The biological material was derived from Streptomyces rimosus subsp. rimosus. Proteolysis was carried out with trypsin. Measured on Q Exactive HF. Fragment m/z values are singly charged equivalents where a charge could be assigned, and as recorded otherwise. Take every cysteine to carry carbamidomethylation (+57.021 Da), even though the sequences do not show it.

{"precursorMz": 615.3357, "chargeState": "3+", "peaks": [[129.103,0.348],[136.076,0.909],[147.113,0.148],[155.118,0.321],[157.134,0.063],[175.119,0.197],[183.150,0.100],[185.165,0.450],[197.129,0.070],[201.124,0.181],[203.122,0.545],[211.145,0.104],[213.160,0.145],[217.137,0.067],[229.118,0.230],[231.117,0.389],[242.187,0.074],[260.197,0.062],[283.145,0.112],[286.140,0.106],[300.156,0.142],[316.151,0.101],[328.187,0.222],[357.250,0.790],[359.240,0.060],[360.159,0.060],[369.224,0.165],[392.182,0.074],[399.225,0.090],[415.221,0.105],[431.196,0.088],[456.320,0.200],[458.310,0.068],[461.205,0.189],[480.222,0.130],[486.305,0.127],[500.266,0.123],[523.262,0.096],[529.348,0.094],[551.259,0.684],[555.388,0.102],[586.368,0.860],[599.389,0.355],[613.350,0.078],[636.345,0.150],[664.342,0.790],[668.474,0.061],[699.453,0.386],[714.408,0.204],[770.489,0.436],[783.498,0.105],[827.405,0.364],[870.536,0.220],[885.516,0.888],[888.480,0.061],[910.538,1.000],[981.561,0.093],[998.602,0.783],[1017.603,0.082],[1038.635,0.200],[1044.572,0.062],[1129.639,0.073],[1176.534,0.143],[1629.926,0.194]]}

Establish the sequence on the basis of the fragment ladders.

The precursor, m/z 615.3357 with charge state 3+, has neutral mass 1842.985 Da.

y series, C-terminal end first, starting from the mass of water plus a proton (19.018):
y1 147.113: +128.095 = K
y2 260.197: +113.084 = L/I
y3 357.250: +97.053 = P
y4 456.320: +99.070 = V
y5 555.388: +99.068 = V
y6 668.474: +113.086 = L/I
y7 783.498: +115.024 = D
y8 870.536: +87.038 = S
y9 1017.603: +147.067 = F
What remains between the final y ion and the whole peptide (MH+)? 826.39 = an unresolved gap

b series from the N-terminal end, starting value H+ (1.007):
b(n) 480.222: +479.215 = an unresolved gap
b(n) 551.259: +71.037 = A
b(n) 664.342: +113.083 = L/I
b(n) 827.405: +163.063 = Y
b(n) 1176.534: +349.129 = perhaps W + Y (order unknown)

From these steps alone: <479.215>ALYFSDLVVPLK. Read L as L or I.

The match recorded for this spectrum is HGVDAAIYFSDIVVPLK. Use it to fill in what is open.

- HGVDA: calculated 479.213, observed 479.215
Calculated mass 1842.988 Da; observed 1842.985 Da.

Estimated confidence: 99%
Peaks accounted for: 136.076 (imm(Y)), 357.250 (y3+), 664.342 (b7+), 551.259 (b6+), 827.405 (b8+), 129.103 (y1-H2O+), 328.187 (int DIV), 870.536 (y8+), 456.320 (y4+), 636.345 (a7+), 147.113 (y1+), 1176.534 (b11+), 480.222 (b5+), 286.140 (int VDA), 415.221 (int SDIV), 783.498 (y7+), 555.388 (y5+), 316.151 (int SDI), 523.262 (a6+), 1017.603 (y9+), 242.187 (y2-H2O+), 260.197 (y2+), 668.474 (y6+)